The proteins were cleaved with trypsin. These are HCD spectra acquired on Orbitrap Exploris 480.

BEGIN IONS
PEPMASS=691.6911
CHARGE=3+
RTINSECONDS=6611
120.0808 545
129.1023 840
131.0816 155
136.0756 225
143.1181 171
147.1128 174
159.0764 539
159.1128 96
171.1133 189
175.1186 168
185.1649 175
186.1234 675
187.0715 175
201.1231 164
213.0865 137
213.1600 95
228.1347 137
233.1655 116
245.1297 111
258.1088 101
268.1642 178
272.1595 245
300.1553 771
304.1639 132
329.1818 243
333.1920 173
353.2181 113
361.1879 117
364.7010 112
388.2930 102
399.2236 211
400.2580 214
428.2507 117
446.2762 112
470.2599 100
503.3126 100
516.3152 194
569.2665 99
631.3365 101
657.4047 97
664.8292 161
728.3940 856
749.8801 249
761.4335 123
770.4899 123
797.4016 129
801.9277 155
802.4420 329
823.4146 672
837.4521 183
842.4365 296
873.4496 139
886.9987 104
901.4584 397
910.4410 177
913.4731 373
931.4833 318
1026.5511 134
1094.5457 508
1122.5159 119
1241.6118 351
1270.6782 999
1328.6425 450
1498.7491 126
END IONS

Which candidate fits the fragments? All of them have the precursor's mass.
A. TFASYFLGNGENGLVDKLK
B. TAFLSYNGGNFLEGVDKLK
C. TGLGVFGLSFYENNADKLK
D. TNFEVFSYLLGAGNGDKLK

C = TGLGVFGLSFYENNADKLK. Looking at matched b and y ions, we get 3 for A, 3 for B, 16 for C and 4 for D.

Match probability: 99%
Peak annotations: y1-18 at 129.1023 | y14^2 at 823.4146 | imm. F at 120.0808 | b2 at 159.0764 | y9 at 1094.5457 | y11 at 1328.6425 | y16^2 at 901.4584 | y8-18 at 913.4731 | y10 at 1241.6118 | y7 at 802.4420 | y8 at 931.4833 | y13^2 at 749.8801 | b3 at 272.1595 | b4 at 329.1818 | imm. Y at 136.0756 | a5 at 400.2580 | y1 at 147.1128 | y11^2 at 664.8292 | a2 at 131.0816 | int. GLG at 228.1347 | y13 at 1498.7491 | int. GVFG at 361.1879 | b5 at 428.2507 | y3 at 388.2930
Looks chimeric with: ADLVAFGKPFIANPDLVER, 3+, precursor 691.37. Ions: y1 at 175.1186 | b2 at 187.0715 | b3 at 300.1553 | y2 at 304.1639 | b4 at 399.2236 | b5 at 470.2599 | y4 at 516.3152 | y5 at 631.3365 | y6 at 728.3940 | y7 at 842.4365 | y9 at 1026.5511 | y11 at 1270.6782